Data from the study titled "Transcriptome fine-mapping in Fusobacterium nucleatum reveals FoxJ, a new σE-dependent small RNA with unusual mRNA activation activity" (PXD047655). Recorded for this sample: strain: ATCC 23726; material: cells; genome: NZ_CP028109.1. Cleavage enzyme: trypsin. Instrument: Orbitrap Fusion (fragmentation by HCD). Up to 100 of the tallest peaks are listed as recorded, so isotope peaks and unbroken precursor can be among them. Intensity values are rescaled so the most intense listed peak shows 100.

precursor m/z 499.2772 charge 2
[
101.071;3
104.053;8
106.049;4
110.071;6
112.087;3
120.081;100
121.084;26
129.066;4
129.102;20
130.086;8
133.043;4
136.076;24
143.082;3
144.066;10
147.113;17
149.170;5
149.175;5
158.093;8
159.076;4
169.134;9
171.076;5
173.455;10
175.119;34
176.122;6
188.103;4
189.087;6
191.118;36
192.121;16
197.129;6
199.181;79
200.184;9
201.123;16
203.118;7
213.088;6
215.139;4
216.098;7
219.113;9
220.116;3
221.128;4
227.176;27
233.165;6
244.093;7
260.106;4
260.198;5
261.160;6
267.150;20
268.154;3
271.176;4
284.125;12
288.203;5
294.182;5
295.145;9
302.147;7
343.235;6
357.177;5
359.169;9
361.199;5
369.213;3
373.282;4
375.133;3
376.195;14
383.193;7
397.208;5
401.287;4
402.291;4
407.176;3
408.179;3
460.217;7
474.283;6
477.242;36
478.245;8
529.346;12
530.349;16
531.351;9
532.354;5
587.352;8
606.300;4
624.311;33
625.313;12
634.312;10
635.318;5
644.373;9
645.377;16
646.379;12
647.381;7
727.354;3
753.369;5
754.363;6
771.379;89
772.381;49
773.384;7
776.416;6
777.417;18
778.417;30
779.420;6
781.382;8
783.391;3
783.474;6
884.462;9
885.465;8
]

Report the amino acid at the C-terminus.
Arginine, symbol R.

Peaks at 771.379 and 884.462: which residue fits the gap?
Between the peaks lies a gap of 113.083, matching leucine or isoleucine (L/I), for which the residue mass is 113.084.

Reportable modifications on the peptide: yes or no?
No, nothing to report.

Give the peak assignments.
112.087 [immonium R-NH3], 120.081 [immonium F], 121.084 [immonium F iso1], 158.093 [y1-NH3], 159.076 [int TG], 175.119 [y1], 176.122 [y1 iso1], 199.181 [a2], 200.184 [a2 iso1], 216.098 [int TGG], 227.176 [b2], 233.165 [int IF-CO], 261.160 [int IF], 267.150 [int FF-CO], 268.154 [int FF-CO iso1], 295.145 [int FF], 302.147 [y3-NH3], 359.169 [y4-NH3], 376.195 [y4], 460.217 [y5-NH3], 477.242 [y5], 478.245 [y5 iso1], 606.300 [y6-H2O], 624.311 [y6], 625.313 [y6 iso1], 753.369 [y7-H2O], 771.379 [y7], 772.381 [y7 iso1], 773.384 [y7 iso2], 884.462 [y8], 885.465 [y8 iso1]

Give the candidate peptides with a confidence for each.
  IIFFTGGSR, high

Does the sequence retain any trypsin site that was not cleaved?
No site was missed.

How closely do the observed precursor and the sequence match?
Calculation gives m/z 499.2769, hence an error of +0.6 ppm.